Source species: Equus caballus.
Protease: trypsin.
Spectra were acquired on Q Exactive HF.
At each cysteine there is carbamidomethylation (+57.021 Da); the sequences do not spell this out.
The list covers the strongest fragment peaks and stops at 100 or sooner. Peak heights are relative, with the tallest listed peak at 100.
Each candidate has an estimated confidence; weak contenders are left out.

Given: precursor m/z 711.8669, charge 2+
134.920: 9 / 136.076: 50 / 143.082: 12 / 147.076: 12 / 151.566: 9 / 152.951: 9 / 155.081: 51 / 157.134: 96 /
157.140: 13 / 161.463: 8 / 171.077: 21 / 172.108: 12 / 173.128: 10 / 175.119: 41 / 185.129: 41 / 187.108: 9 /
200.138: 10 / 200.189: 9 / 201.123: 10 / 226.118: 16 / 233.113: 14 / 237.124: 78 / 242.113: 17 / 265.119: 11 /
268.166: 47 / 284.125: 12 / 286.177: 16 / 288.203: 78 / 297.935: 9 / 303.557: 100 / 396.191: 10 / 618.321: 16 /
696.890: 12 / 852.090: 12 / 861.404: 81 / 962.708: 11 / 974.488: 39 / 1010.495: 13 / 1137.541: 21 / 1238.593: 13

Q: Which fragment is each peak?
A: {"y1 +R": 175.119, "y2 +L": 288.203, "y5 +SQD": 618.321, "y7 +NE": 861.404, "y8 +L": 974.488, "y9 +Y": 1137.541, "y10 +T": 1238.593, "b2 +AI": 185.129, "b3 +T": 286.177, "b3-H2O": 268.166, "a2": 157.134, "internal-TY-CO": 237.124, "internal-TY": 265.119, "Y immonium": 136.076}

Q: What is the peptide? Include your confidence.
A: AITYLNESQDLR
Posterior probability: 99%